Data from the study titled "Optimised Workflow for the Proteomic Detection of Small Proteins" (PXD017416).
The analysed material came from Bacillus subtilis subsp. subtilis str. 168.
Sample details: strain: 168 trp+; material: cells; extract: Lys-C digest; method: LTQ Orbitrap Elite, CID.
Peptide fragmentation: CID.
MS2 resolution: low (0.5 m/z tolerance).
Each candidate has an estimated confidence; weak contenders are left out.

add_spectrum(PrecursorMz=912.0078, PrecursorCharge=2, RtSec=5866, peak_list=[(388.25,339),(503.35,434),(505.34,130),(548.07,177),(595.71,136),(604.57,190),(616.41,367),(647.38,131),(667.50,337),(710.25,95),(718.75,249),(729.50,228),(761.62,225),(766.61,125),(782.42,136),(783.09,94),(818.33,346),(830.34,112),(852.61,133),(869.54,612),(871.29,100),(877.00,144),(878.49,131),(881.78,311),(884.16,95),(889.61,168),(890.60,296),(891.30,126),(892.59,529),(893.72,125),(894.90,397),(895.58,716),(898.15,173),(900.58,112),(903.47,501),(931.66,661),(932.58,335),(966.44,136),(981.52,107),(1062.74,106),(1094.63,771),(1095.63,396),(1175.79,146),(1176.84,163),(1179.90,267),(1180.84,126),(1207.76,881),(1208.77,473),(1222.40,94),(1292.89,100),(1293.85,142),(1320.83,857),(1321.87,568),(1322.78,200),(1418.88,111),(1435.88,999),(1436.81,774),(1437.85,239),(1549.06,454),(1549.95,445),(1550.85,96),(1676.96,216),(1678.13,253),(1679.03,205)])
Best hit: IFTERNGIYIIDLQK
Match confidence: 0.99
Mods: none | Formula: C84H135N21O24 | Share of listed intensity explained: 60% | Protein match: Small ribosomal subunit protein uS2 (rpsB, P21464) | Protein's organism: Bacillus subtilis | Measured neutral mass: 1822.001 Da | Order taken from the database: I1-R5
Assignments: 388.25 is y3 | 503.35 is y4 | 616.41 is y5 | 729.50 is y6 | 892.59 is y7 | 1062.74 is y9 | 1176.84 is y10 | 647.38 is b5 | 818.33 is b7 | 931.66 is b8 | 1094.63 is b9 | 548.07 is b9 2+ | 1207.76 is b10 | 604.57 is b10 2+ | 1320.83 is b11 | 1435.88 is b12 | 1549.06 is b13 | 1676.96 is b14 | 1418.88 is b12-NH3 | 893.72 is y7 isotope | 932.58 is b8 isotope | 1095.63 is b9 isotope | 1208.77 is b10 isotope | 1321.87 is b11 isotope | 1436.81 is b12 isotope | 1549.95 is b13 isotope | 1678.13 is b14 isotope